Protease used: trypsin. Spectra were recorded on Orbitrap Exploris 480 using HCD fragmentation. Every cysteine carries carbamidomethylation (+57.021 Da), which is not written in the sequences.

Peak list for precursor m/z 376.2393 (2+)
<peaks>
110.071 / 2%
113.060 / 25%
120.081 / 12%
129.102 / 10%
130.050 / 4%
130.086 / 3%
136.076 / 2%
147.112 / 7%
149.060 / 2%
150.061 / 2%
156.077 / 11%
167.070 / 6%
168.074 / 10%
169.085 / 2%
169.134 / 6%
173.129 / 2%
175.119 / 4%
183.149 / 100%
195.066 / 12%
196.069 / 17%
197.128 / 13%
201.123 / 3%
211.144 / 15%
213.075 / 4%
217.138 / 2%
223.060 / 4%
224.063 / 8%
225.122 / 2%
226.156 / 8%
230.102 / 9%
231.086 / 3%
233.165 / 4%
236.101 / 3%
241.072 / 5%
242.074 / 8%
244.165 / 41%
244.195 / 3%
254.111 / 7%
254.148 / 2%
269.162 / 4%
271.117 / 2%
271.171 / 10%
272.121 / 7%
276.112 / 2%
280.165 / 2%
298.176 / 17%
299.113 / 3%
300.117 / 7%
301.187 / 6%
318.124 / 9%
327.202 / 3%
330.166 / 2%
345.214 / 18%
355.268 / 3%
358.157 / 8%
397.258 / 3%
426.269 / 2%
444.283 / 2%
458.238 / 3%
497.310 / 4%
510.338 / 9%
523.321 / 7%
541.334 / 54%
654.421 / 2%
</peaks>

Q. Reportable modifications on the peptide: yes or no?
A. No reportable modification.

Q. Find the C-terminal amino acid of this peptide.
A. K, lysine.

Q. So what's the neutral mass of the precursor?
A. That works out to 750.464 Da: (m/z − 1.00728) × 2.

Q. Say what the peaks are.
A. 147.112 (y1 +K); 244.165 (y2 +P); 345.214 (y3 +T); 444.283 (y4 +V); 541.334 (y5 +P); 271.171 (y5^2); 654.421 (y6 +I); 211.144 (b2 +PI); 129.102 (y1-18); 130.086 (y1-17); 226.156 (y2-18); 327.202 (y3-18); 426.269 (y4-18); 523.321 (y5-18); 183.149 (a2); 169.134 (internal-PV-28); 173.129 (internal-VT-28); 197.128 (internal-PV); 201.123 (internal-VT); 280.165 (internal-PVT-18); 298.176 (internal-PVT)

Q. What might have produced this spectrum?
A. PIPVTPK
Probability correct: 99%
Alternative assignments: none